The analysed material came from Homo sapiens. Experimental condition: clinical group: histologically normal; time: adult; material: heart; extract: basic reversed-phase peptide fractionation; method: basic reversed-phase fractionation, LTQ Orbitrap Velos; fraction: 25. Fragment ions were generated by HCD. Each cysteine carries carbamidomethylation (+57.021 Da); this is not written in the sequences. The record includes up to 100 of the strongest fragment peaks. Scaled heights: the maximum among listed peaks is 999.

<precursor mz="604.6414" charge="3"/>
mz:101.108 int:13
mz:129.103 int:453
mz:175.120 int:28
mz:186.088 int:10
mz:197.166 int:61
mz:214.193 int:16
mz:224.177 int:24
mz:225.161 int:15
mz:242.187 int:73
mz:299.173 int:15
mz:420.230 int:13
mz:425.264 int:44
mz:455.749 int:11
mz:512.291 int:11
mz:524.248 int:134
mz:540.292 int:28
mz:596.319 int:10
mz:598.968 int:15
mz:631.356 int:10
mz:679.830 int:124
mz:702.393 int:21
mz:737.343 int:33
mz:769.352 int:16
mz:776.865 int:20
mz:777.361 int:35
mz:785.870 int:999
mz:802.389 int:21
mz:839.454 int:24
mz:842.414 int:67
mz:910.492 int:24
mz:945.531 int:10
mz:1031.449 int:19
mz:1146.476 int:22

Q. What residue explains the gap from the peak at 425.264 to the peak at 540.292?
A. The spacing comes out at 115.028. That corresponds to aspartate (D), residue mass 115.027.

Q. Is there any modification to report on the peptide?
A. No.

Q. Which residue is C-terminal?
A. The residue is arginine (R).

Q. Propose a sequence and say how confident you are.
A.
1. KIPDGERVDFDDIHR (high)

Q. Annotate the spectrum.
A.
175.120 → y1
425.264 → y3
540.292 → y4
802.389 → y6
679.830 → y11++
737.343 → y12++
785.870 → y13++
524.248 → y13+++
842.414 → y14++
242.187 → b2
776.865 → y13-H2O++
777.361 → y13-NH3++
224.177 → b2-H2O
225.161 → b2-NH3
101.108 → a1
214.193 → a2
598.968 → p-NH3+++